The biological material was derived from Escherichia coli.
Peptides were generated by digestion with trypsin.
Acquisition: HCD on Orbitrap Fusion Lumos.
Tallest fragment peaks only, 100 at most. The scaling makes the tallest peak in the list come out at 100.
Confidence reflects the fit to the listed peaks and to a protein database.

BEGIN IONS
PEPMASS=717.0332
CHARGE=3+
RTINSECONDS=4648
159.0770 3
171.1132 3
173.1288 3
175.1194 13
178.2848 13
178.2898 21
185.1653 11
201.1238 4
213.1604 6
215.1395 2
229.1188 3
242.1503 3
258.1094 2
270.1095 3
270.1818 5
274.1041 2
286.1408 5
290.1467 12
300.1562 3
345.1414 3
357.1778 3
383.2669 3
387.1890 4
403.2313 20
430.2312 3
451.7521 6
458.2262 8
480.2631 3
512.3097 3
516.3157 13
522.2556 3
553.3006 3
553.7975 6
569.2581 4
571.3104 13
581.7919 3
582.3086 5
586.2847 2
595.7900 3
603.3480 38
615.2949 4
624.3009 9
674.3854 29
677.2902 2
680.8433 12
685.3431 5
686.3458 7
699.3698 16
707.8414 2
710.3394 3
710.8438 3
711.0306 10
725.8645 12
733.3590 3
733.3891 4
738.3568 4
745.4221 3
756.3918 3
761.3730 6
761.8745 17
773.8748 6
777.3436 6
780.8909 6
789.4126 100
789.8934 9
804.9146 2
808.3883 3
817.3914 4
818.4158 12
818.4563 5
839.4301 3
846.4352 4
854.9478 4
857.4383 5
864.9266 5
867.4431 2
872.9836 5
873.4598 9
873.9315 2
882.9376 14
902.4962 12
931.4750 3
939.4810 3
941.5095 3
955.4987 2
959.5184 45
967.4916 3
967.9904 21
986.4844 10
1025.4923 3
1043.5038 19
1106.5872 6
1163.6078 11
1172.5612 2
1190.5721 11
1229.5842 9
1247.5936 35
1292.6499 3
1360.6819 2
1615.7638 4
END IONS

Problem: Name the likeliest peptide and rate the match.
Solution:
  LSGEALQGTEGFGIDASILDR, probability 0.99

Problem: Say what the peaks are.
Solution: internal GT = 159.08, internal GI = 171.11, a2 = 173.13, y1 = 175.12, b2 = 201.12, internal ID = 229.12, internal LQ = 242.15, internal GEA = 258.11, internal SGE = 274.10, internal GID = 286.14, y2 = 290.15, internal IDA = 300.16, internal SGEA = 345.14, internal GIDA = 357.18, b4 = 387.19, y3 = 403.23, a5 = 430.23, y8 2+ = 451.75, b5 = 458.23, y9 2+ = 480.26, y4 = 516.32, b6-H2O = 553.30, y10 2+ = 553.80, b6 = 571.31, y11 2+ = 582.31, y5 = 603.35, y6 = 674.39, b7 = 699.37, p-H2O 3+ = 711.03, y14 2+ = 725.86, b8 = 756.39, y15-H2O 2+ = 780.89, y7 = 789.41, y15 2+ = 789.89, b9-H2O = 839.43, y16 2+ = 846.44, b9 = 857.44, y8 = 902.50, y9-H2O = 941.51, y9 = 959.52, b10 = 986.48, b11-H2O = 1025.49, b11 = 1043.50, y10 = 1106.59, y11 = 1163.61, b12-H2O = 1172.56, b12 = 1190.57, b13-H2O = 1229.58, b13 = 1247.59, y12 = 1292.65, b14 = 1360.68, b17-H2O = 1615.76